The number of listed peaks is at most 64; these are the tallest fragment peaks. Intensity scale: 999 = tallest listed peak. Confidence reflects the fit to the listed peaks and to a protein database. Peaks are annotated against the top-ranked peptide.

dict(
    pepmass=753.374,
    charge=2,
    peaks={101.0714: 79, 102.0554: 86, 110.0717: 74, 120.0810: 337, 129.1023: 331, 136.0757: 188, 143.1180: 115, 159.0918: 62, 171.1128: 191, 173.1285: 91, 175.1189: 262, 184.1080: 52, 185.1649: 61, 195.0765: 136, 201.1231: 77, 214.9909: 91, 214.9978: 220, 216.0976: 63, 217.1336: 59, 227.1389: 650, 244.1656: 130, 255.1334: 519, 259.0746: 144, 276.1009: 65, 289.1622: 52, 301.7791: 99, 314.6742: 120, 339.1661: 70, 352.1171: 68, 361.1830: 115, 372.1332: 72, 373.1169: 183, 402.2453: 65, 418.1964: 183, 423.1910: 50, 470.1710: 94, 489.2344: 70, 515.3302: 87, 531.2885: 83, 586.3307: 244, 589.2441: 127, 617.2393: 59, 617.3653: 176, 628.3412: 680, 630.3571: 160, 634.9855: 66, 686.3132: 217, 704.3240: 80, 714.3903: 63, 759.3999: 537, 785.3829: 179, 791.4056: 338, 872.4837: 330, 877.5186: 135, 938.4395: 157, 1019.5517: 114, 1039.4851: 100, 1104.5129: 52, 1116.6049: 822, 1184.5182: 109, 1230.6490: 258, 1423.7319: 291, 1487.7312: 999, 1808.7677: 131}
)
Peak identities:
y1	175.1189
y2	289.1622
y3	402.2453
y4	515.3302
y5	630.3571
y6	759.3999
y7	872.4837
y8	1019.5517
y9	1116.6049
y10	1230.6490
b2	276.1009
b9	1104.5129
b2-NH3	259.0746
b3-H2O	372.1332
b3-NH3	373.1169
b4-NH3	470.1710
b5-NH3	617.2393
a1	101.0714
Imm-E	102.0554
Imm-F	120.0810
Leading candidate: QM(+15.99)NPFIEDILNR, 99%
Modifications: oxidation on M2 | Elemental formula: C65H104N18O21S | Monoisotopic mass: 1504.7344 Da | Intensity explained: 32% | Organism: Homo sapiens

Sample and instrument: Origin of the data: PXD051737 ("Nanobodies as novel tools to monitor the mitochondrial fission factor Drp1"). Sampled organism(s): Homo sapiens. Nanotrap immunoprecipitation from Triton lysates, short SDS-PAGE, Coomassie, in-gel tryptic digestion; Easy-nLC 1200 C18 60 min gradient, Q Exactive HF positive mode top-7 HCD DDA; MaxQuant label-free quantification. The protease used was trypsin. The mass spectrometer was Q Exactive HF. Where isotope peaks gave a fragment's charge, it was converted to its singly charged m/z.